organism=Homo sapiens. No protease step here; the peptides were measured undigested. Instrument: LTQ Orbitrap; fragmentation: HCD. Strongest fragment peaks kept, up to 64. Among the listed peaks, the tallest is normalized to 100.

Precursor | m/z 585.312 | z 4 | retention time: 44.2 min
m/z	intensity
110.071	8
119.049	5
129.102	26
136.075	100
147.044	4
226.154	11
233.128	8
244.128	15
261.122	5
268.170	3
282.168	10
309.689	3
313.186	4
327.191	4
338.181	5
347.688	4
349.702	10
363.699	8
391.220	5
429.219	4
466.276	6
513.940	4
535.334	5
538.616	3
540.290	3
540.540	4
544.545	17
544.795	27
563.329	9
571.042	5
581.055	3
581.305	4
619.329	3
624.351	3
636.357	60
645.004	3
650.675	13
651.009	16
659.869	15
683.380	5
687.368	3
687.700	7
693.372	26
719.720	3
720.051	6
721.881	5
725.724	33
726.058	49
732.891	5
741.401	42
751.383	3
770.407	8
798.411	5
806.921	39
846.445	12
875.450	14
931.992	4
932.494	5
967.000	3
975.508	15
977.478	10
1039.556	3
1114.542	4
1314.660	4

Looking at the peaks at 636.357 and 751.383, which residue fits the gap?
It works out to 115.026, which fits aspartate (D) (residue mass 115.027).

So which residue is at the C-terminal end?
Glutamine (Q).

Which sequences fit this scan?
YPKSLHMYANRLLDHRVPQ
How sure: 99%

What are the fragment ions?
immonium H 110.07
immonium Y 136.08
PK internal 226.15
a(2)+ 233.13
y(2)+ 244.13
b(2)+ 261.12
PKS internal 313.19
SLH internal 338.18
b(6)++ 363.70
b(7)++ 429.22
KSLH internal 466.28
y(18)++++ 544.55
y(18)++++ M+1 544.80
PKSLH internal 563.33
precursor-NH3++++ 581.06
precursor-NH3++++ M+1 581.31
y(5)-NH3+ 619.33
y(10)++ 624.35
y(5)+ 636.36
y(16)+++ 650.68
y(16)+++ M+1 651.01
y(11)++ 659.87
y(17)+++ 693.37
y(18)+++ 725.72
y(18)+++ M+1 726.06
y(12)-NH3++ 732.89
y(12)++ 741.40
y(6)+ 751.38
y(13)-NH3++ 798.41
y(13)++ 806.92
y(14)++ 875.45
y(15)++ 931.99
y(15)++ M+1 932.49
y(16)-NH3++ 967.00
y(16)++ 975.51
y(17)++ 1039.56